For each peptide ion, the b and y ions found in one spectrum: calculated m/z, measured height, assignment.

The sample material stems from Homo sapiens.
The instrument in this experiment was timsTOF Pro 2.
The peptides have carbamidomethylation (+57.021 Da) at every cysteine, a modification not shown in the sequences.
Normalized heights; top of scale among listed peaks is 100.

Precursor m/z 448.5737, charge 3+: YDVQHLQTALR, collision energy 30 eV
<peaks>
	701.430=100.0 "y6"
	588.346=81.6 "y5"
	590.825=75.3 "y10^2"
	460.288=58.2 "y4"
	838.489=56.0 "y7"
	966.548=51.5 "y8"
	419.748=38.3 "y7^2"
	288.203=34.0 "y2"
	359.240=24.7 "y3"
	483.778=24.1 "y8^2"
	279.098=22.9 "b2"
	533.312=20.8 "y9^2"
	643.283=20.5 "b5"
	756.367=19.6 "b6"
	378.166=15.1 "b3"
</peaks>

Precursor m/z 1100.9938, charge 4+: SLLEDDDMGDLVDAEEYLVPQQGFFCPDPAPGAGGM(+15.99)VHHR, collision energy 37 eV
<peaks>
	601.796=100.0 "y12^2"
	314.207=75.4 "b3"
	1140.015=74.6 "y21^2"
	1456.666=61.9 "y26^2"
	443.250=57.6 "b4"
	558.277=48.3 "b5"
	919.371=44.9 "b8"
	1204.504=39.0 "b11"
	788.331=37.3 "b7"
	1327.623=7.6 "y24^2"
</peaks>

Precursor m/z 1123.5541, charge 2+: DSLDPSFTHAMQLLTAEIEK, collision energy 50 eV
<peaks>
	276.155=100.0 "y2"
	762.330=98.8 "b7"
	589.319=86.4 "y5"
	528.230=77.8 "b5"
	518.282=67.9 "y4"
	1484.778=55.6 "y13"
	863.378=51.9 "b8"
	1383.730=45.7 "y12"
	690.367=11.1 "y6"
</peaks>

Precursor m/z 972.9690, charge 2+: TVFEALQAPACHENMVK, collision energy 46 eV
<peaks>
	348.192=100.0 "b3"
	661.356=92.8 "b6"
	917.397=80.6 "y7"
	1085.487=79.2 "y9"
	1284.582=69.8 "y11"
	491.265=67.6 "y4"
	548.271=62.6 "b5"
	1156.524=54.7 "y10"
	377.222=45.3 "y3"
	477.234=39.6 "b4"
	860.451=39.6 "b8"
	1397.666=37.4 "y12"
	620.307=34.5 "y5"
	757.366=30.9 "y6"
	789.414=30.9 "b7"
</peaks>

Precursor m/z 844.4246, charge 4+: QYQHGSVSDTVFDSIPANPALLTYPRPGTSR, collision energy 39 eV
<peaks>
	776.339=100.0 "b14^2"
	855.968=88.8 "y16^2"
	1013.539=74.4 "y19^2"
	552.241=72.8 "b10^2"
	832.881=68.8 "b15^2"
	517.273=68.0 "y5"
	956.026=60.0 "y18^2"
	1002.428=41.6 "b9"
	1202.544=38.4 "b11"
	714.902=17.6 "y13^2"
</peaks>

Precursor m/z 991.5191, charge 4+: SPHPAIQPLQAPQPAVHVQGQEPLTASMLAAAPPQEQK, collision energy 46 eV
<peaks>
	726.378=100.0 "y6"
	526.790=33.0 "y10^2"
	797.415=31.8 "y7"
	868.452=31.1 "y8"
	603.325=30.0 "b6"
	1052.573=28.1 "y10"
	1365.727=25.5 "b13"
	629.325=22.9 "y5"
	885.476=22.6 "b17^2"
	470.248=21.7 "y9^2"
	471.264=21.0 "b9^2"
	1156.101=19.3 "b22^2"
	532.273=18.9 "y4"
	731.383=18.9 "b7"
	767.412=16.3 "b15^2"
	939.489=15.8 "y9"
	1390.728=15.6 "b27^2"
	570.812=15.3 "b11^2"
	941.520=14.1 "b9"
	1270.646=12.5 "y12"
	778.411=9.7 "y15^2"
	1140.616=6.4 "b11"
	1512.790=5.9 "b29^2"
	1069.579=5.4 "b10"
	1299.671=2.1 "y25^2"
</peaks>

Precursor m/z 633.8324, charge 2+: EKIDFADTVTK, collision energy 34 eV
<peaks>
	486.256=100.0 "b4"
	371.229=67.0 "b3"
	896.436=51.3 "y8"
	448.277=46.9 "y4"
	248.160=41.0 "y2"
	634.341=39.9 "y6"
	781.409=39.6 "y7"
	563.304=30.4 "y5"
	1009.520=21.2 "y9"
	819.388=19.0 "b7"
	920.436=16.5 "b8"
	1019.504=7.3 "b9"
</peaks>